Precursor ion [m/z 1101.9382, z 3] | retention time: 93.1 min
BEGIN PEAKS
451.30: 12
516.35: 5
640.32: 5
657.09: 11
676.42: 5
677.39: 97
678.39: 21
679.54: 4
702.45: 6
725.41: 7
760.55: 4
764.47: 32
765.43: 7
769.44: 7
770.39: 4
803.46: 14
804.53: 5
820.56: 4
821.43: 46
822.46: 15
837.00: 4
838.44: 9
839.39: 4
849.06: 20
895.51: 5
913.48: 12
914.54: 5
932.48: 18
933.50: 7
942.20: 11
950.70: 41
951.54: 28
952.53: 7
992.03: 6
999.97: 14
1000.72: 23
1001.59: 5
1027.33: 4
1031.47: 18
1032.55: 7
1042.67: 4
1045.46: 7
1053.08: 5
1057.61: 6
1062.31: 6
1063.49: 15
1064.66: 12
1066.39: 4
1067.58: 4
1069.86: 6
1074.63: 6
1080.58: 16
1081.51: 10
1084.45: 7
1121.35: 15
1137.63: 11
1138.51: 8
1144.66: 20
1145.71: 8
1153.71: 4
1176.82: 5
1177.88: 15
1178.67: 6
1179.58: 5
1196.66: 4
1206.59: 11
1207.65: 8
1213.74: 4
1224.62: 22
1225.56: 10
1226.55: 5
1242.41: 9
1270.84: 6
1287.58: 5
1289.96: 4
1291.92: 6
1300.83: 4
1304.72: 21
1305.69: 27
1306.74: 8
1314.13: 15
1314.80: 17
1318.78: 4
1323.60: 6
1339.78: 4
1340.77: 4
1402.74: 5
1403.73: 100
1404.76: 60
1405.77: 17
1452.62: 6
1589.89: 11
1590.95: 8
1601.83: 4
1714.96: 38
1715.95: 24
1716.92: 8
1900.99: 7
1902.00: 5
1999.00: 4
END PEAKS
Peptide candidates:
* (tmtpro)-VVQEGDVLC(cam)VPTIGQVEILEGSPEK(tmtpro) 99%
Chemical formula: C133[13C]14H245N31[15N]4O47S | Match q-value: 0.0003 | From protein: Peroxisomal ATPase PEX6 (PEX6, Q13608) | Organism: Homo sapiens | Neutral mass: 3302.793 Da | Order not shown by the fragments: V1-E4, G5-D6, P11-T12, G14-Q15, E17-I18, L19-E20, P23-E24
Identified fragments:
451.30  y1+
677.39  y3+
764.47  y4+
821.43  y5+
1063.49  y7+
1305.69  y9+
1404.76  y10+
1589.89  y12+
1900.99  y15+
1000.72  y16++
1080.58  y17++
760.55  b4+
932.48  b6+
1031.47  b7+
1144.66  b8+
1304.72  b9+
1403.73  b10+
1601.83  b12+
1714.96  b13+
950.70  b15++
1999.00  b16+
999.97  b16++
1121.35  b18++
1242.41  b20++
1270.84  b21++
1314.13  b22++
803.46  y5-H2O+
849.06  b13-H2O++
942.20  y15-H2O++ or b15-NH3++
1177.88  b19++ or y19-H2O++
678.39  y3+ isotope
765.43  y4+ isotope
804.53  y5-H2O+ isotope
822.46  y5+ isotope
1032.55  b7+ isotope
1145.71  b8+ isotope
1306.74  y9+ isotope
1405.77  y10+ isotope
1590.95  y12+ isotope
1715.95  b13+ isotope
1902.00  y15+ isotope

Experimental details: The sample was obtained from Homo sapiens. Sample details: material: retina (macular punch inferior to fovea); mixed in multiplex: post-mortem interval 12 h and 18 h, 7 donors; fraction: high pH fraction 26% acetonitrile. Digestion: trypsin. The fragmentation method was CID, and the measurements were made on Orbitrap Eclipse. MS2 resolution: low (0.5 m/z tolerance).